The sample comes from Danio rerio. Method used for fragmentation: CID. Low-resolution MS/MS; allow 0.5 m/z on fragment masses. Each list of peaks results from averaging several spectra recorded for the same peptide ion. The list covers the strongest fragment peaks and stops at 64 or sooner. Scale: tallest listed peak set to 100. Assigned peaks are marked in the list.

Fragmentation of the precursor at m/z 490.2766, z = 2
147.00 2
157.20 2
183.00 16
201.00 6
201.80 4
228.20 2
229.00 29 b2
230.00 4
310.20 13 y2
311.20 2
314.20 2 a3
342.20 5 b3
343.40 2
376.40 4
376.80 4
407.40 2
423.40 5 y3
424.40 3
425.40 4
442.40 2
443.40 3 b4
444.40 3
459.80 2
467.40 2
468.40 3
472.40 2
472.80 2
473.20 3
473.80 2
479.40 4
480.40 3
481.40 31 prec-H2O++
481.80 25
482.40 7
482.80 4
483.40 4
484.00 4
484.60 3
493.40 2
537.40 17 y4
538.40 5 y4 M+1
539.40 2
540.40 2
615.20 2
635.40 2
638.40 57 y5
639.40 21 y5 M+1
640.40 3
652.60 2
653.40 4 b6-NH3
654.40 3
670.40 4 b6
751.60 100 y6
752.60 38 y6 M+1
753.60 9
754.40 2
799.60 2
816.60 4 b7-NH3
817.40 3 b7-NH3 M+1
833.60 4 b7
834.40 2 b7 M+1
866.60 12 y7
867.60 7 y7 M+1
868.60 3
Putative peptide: LDITNLYK (99%)
Mods: none
Formula: C45H74N10O14
Calculated mass: 978.5386 Da
Backbone bonds with an ion: 7 of 7
Order taken from the database: none